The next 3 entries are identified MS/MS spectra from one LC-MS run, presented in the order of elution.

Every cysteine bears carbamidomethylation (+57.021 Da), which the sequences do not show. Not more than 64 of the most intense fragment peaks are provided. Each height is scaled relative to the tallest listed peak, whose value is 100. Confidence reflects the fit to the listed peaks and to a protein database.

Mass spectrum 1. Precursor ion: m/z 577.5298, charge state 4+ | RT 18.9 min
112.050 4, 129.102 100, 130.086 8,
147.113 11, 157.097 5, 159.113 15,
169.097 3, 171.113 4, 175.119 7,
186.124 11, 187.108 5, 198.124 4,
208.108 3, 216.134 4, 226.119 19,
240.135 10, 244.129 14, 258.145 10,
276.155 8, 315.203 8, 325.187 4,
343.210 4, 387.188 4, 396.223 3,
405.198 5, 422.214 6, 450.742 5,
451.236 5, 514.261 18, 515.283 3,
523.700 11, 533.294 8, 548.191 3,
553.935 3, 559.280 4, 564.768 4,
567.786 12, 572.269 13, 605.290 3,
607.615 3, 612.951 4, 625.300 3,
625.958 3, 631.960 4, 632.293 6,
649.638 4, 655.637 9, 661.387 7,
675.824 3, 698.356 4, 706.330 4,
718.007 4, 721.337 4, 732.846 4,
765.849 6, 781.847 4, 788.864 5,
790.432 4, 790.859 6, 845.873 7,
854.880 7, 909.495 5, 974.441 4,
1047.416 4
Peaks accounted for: 147.113 -> y1 +K, 276.155 -> y2 +E, 405.198 -> y3 +E, 533.294 -> y4 +K, 661.387 -> y5 +K, 790.432 -> y6 +E, 567.786 -> y9(2+) +TDQ, 625.300 -> y10(2+) +D, 675.824 -> y11(2+) +T, 732.846 -> y12(2+) +N, 854.880 -> y14(2+) +ED, 612.951 -> y15(3+) +K, 631.960 -> y16(3+) +G, 655.637 -> y17(3+) +A, 343.210 -> b3 +RSV, 422.214 -> b8(2+), 129.102 -> y1-H2O, 130.086 -> y1-NH3, 258.145 -> y2-H2O, 387.188 -> y3-H2O, 515.283 -> y4-H2O, 450.742 -> y7-H2O(2+), 451.236 -> y7-NH3(2+), 559.280 -> y9-NH3(2+), 781.847 -> y13-NH3(2+), 845.873 -> y14-H2O(2+), 974.441 -> y17-NH3(2+), 632.293 -> y16(3+) iso1
Candidate sequences:
#1 RSVAGKEDNTDTDQEKKEEK: high, 90%
PTMs: none | Measured neutral mass: 2306.090 Da

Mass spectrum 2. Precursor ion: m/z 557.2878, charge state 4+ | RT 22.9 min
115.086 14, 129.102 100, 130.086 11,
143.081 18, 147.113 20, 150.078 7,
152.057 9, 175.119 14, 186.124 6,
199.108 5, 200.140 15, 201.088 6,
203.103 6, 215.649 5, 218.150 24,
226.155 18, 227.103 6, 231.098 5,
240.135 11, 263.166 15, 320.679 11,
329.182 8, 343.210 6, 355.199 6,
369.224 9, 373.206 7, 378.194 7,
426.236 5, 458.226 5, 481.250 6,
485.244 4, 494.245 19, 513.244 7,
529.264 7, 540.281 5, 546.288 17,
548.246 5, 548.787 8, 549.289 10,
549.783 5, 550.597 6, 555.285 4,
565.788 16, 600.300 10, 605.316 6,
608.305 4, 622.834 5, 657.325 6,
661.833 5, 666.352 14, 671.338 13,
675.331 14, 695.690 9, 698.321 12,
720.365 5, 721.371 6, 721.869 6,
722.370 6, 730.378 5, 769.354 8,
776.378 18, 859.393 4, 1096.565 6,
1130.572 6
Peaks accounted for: 147.113 -> y1 +K, 218.150 -> y2 +A, 546.288 -> y6, 675.331 -> y7 +E, 776.378 -> y8 +T, 1130.572 -> y11 +PEK, 565.788 -> y11(2+), 143.081 -> b2 +AA, 600.300 -> b6, 671.338 -> b7 +A, 1096.565 -> b11, 548.787 -> b11(2+), 661.833 -> b13(2+) +PE, 129.102 -> y1-H2O, 130.086 -> y1-NH3, 200.140 -> y2-H2O, 329.182 -> y3-H2O, 529.264 -> y6-NH3, 657.325 -> y7-H2O, 115.086 -> a2, 186.124 -> a3, 355.199 -> internal-PEK, 426.236 -> internal-EAPK, 458.226 -> internal-AKEE, 549.289 -> b11(2+) iso1
Candidate sequences:
#1 AAAKEEAPKAEPEKTEGAAEAK: high, 90%
PTMs: none | Measured neutral mass: 2225.122 Da

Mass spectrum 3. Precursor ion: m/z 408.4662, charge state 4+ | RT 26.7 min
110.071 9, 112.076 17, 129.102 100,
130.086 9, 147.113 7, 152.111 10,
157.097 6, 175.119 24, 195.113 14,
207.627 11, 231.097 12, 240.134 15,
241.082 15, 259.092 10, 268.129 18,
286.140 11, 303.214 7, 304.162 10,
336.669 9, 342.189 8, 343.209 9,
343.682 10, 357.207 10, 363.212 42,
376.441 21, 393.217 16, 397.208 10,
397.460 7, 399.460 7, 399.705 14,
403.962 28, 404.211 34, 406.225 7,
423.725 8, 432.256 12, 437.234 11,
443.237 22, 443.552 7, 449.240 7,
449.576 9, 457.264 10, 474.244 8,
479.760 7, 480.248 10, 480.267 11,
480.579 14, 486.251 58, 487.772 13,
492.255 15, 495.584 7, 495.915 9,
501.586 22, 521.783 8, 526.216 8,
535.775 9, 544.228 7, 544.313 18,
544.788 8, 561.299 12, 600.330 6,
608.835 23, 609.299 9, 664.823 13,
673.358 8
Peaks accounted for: 147.113 -> y1 +K, 303.214 -> y2 +R, 152.111 -> y2(2+), 432.256 -> y3 +E, 561.299 -> y4 +E, 487.772 -> y7(2+) +RKE, 544.313 -> y8(2+) +L, 363.212 -> y8(3+), 608.835 -> y9(2+) +E, 406.225 -> y9(3+), 673.358 -> y10(2+) +Q(deam), 449.240 -> y10(3+), 492.255 -> y11(3+) +E, 664.823 -> b10(2+), 443.552 -> b10(3+), 495.584 -> b11(3+) +R, 129.102 -> y1-H2O, 130.086 -> y1-NH3, 207.627 -> y3-H2O(2+), 336.669 -> y5-H2O(2+), 403.962 -> precursor-H2O(4+), 404.211 -> precursor-NH3(4+), 449.576 -> y10(3+) iso1, 495.915 -> b11(3+) iso1
Candidate sequences:
#1 REQ(deam)ELRKEEERK: high, 90%
PTMs: deamidation on Q3 | Measured neutral mass: 1629.836 Da

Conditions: This one is from Homo sapiens. Sample details: clinical group: histologically normal; time: adult; material: frontal cortex; extract: basic reversed-phase peptide fractionation; method: basic reversed-phase fractionation, LTQ Orbitrap Elite; fraction: 01. Ion dissociation was performed by HCD.